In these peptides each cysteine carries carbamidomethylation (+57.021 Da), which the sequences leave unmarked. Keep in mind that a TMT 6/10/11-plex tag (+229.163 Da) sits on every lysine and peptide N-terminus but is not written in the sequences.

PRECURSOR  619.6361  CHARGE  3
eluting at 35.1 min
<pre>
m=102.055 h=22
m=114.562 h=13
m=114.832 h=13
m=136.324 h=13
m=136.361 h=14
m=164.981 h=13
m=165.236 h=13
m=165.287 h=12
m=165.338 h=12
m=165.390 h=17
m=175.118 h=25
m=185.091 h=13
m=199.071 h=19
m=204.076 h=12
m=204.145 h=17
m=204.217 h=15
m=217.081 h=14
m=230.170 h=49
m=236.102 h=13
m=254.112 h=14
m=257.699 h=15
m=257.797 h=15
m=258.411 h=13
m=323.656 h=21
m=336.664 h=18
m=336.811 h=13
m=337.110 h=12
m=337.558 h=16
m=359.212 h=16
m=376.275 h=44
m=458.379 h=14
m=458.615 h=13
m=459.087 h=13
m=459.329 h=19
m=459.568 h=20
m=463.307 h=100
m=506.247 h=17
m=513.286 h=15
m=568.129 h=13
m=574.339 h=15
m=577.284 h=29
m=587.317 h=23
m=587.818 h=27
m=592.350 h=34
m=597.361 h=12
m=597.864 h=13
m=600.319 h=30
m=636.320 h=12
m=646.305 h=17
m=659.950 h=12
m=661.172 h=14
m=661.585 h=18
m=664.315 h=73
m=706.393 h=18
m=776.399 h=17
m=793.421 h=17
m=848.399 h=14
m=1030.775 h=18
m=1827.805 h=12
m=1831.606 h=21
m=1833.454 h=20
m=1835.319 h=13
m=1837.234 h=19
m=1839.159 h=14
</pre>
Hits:
1) EM(+15.99)ASPSSESNESK (secure, 99%)
Modifications: oxidation on M2
Theoretical neutral mass: 1855.8875 Da
Error: -0.6 ppm
Share of listed intensity explained: 43%
Backbone bonds with an ion: 10 of 12
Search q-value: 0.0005
Source protein: SEC23-interacting protein (Sec23ip, Q6NZC7)
Taxon: Mus musculus
Order not fixed by the main ion series: P5-S6, S7-E8
Marked peaks:
463.307	y2
664.315	b4
230.170	tag ion
376.275	y1
592.350	y3
600.319	b4-CH4SO
577.284	b3
102.055	imm(E)
706.393	y4
506.247	b2
646.305	b4-H2O
793.421	y5
776.399	y5-NH3
359.212	b1
574.339	y3-H2O
513.286	b3-CH4SO
848.399	b6
636.320	a4

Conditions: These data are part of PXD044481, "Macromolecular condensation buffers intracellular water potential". In terms of species, the sample is from Mus musculus. Experimental condition: material: primary lung fibroblasts; tmt channels: control, hypoosmotic, hyperosmotic, low temperature, high temperature (duplicates) mixed in one run. Protease used: trypsin. Spectra were recorded on Q Exactive using HCD fragmentation.